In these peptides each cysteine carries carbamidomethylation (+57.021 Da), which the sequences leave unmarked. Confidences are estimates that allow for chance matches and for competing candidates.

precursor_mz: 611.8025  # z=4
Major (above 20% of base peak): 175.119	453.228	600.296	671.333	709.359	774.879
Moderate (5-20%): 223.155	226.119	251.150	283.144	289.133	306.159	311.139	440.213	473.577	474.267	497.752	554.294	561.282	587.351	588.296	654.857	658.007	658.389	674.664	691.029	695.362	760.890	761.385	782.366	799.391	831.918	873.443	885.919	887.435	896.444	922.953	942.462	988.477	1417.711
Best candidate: YFLHIDETRIEMPQAFFMR, 99%
Modified residues: none | Elemental formula: C113H166N28O29S2 | Calculated mass: 2443.1817 Da | Intensity explained: 78% | Bonds covered: 12 of 18 | Source protein: Ribonucleoside-diphosphate reductase (nrdA, Q0K6R1) | Position in protein: 308-326 | Species: Cupriavidus necator
Fragment assignments: b11^2+ at 709.359, y5 at 671.333, b12^2+ at 774.879, y4 at 600.296, y3 at 453.228, y1 at 175.119, y6-17 at 782.366, internal PQ at 226.119, a2 at 283.144, b14^2+ at 887.435, y2 at 306.159, b2 at 311.139, b4 at 561.282, internal LH at 251.150, y6 at 799.391, y15^2+ at 942.462, b9^2+ at 588.296, y14^2+ at 885.919, y7-17^2+ at 440.213, y7 at 896.444, b11 at 1417.711, y2-17 at 289.133, b15^2+ at 922.953, internal LH-28 at 223.155

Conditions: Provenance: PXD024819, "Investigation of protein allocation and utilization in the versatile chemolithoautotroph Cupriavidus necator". Material from Cupriavidus necator H16 was analysed. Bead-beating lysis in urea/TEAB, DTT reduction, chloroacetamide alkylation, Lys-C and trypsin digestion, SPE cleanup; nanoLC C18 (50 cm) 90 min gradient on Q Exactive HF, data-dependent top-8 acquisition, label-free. The sample: strain: H16 (DSM 428); genome: GCA_000009285.2; material: whole cells; setting: chemostat steady state; medium: minimal medium, ammonium limitation (fructose carbon source); dilution rate: 0.20 per hour. Protein digestion was performed with trypsin. MS/MS on Q Exactive HF, fragmentation by HCD.